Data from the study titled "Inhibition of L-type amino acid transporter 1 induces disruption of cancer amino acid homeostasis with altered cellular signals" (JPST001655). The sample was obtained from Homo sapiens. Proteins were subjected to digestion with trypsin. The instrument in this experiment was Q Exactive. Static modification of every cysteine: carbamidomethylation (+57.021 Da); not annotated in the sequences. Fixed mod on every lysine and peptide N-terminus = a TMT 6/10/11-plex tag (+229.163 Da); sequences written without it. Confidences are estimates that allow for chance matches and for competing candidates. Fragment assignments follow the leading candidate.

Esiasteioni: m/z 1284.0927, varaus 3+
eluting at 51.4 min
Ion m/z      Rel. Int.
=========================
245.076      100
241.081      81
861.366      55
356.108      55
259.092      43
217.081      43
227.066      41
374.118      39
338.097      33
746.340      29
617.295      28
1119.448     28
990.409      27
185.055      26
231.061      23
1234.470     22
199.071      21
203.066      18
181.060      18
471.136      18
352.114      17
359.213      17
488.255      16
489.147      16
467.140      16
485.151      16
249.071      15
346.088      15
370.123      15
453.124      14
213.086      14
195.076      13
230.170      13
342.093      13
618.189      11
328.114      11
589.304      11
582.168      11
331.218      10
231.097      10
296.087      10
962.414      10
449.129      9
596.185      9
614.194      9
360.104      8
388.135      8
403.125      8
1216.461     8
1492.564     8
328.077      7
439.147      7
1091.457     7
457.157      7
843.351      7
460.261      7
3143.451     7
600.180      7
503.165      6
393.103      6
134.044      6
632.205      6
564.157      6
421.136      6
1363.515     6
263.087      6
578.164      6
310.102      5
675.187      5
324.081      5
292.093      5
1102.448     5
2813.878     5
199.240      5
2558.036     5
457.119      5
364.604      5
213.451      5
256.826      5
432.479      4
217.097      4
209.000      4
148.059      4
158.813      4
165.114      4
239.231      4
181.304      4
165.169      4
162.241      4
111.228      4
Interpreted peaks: {"134.044": "y1", "249.071": "y2", "359.213": "b1", "488.255": "b2", "617.295": "b3", "746.340": "b4", "861.366": "b5", "990.409": "b6", "1119.448": "b7", "1234.470": "b8", "1363.515": "b9", "1492.564": "b10", "231.061": "y2-H2O", "346.088": "y3-H2O", "843.351": "b5-H2O", "1216.461": "b8-H2O", "331.218": "a1", "460.261": "a2", "589.304": "a3", "962.414": "a6", "1091.457": "a7", "342.093": "DED-H2O internal", "356.108": "EED-H2O internal", "360.104": "DED internal", "370.123": "EEE-H2O internal", "374.118": "EED internal", "388.135": "EEE internal", "489.147": "DEED internal", "503.165": "EEED internal", "230.170": "cleaved tag"}
Sequence: EEEEDEEDEEDEEEEEDEEDEDEEEDDDD
Reliability: fairly high
Modifications: only the fixed ones
Calculated monoisotopic mass: 3849.2522 Da
Backbone bonds with an ion: 12 of 28
Measured neutral mass: 3849.256 Da
Cleavage: one end was not made by the enzyme
Order not fixed by the main ion series: D11-D27